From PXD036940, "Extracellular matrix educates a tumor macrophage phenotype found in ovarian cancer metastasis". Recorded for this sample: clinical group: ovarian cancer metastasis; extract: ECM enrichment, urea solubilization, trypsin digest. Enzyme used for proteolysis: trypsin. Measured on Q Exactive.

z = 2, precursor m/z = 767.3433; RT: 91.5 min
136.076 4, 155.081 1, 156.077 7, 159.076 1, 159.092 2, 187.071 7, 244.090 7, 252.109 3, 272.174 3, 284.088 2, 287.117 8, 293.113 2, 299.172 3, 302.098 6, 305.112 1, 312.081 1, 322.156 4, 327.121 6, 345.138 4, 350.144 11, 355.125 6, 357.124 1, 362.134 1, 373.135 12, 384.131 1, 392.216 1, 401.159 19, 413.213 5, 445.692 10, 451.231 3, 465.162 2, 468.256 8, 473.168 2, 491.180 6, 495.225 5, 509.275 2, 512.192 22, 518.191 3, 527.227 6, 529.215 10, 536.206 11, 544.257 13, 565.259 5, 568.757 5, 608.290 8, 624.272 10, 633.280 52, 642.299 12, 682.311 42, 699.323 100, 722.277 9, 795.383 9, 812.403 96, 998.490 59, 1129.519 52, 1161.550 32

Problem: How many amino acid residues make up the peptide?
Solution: A total of 13 residues.

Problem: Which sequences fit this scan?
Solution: ADGEYWLGLQNMH
Certainty: very strong
Could also be: none in contention

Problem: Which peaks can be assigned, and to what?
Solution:
m/z 136.076: imm. Y
m/z 156.077: y1
m/z 159.076: a2
m/z 159.092: imm. W
m/z 187.071: b2
m/z 244.090: b3
m/z 284.088: internal DGE-H2O
m/z 287.117: y2
m/z 293.113: internal EY
m/z 299.172: internal GLQ
m/z 302.098: internal DGE
m/z 345.138: a4
m/z 355.125: b4-H2O
m/z 373.135: b4
m/z 384.131: y3-NH3
m/z 401.159: y3
m/z 413.213: internal GLQN
m/z 465.162: internal DGEY
m/z 512.192: y4-NH3
m/z 518.191: b5-H2O
m/z 529.215: y4
m/z 642.299: y5
m/z 699.323: y6
m/z 722.277: b6
m/z 795.383: y7-NH3
m/z 812.403: y7
m/z 998.490: y8
m/z 1161.550: y9

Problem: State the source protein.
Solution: Microfibril-associated glycoprotein 4 (MFAP4, P55083), residues 106 to 118.

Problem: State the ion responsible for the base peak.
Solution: Ion y6 is the peak at m/z 699.323: the last 6 residues (GLQNMH), charge 1+.